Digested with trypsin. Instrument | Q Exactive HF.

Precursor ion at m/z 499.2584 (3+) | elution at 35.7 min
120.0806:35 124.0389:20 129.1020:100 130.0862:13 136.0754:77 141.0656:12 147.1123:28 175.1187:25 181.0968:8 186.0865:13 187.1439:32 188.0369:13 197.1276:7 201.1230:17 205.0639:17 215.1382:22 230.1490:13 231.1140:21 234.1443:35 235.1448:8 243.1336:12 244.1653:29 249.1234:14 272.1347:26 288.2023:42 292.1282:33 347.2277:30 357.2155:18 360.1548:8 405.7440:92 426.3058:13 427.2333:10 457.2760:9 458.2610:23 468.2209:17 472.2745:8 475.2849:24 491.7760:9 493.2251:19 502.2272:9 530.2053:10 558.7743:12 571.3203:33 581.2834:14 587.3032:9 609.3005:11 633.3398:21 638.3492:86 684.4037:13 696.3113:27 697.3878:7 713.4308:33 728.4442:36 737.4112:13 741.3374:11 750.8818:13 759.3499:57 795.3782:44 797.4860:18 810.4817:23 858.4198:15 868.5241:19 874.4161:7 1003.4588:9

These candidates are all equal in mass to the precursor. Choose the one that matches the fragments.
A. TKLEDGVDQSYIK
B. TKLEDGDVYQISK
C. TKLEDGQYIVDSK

Option B.

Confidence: very strong, 99%
Identified fragments: 129.1020 (y1-H2O), 130.0862 (y1-NH3), 136.0754 (imm Y), 147.1123 (y1), 230.1490 (b2), 234.1443 (y2), 347.2277 (y3), 457.2760 (y4-H2O), 458.2610 (y4-NH3), 472.2745 (b4), 475.2849 (y4), 587.3032 (b5), 638.3492 (y5), 737.4112 (y6), 741.3374 (b7-H2O), 759.3499 (b7), 858.4198 (b8)
Probably co-isolated: KAILPADLR (2+, m/z 498.81): 175.1187 (y1), 288.2023 (y2), 426.3058 (b4), 571.3203 (y5), 684.4037 (y6), 797.4860 (y7), 868.5241 (y8)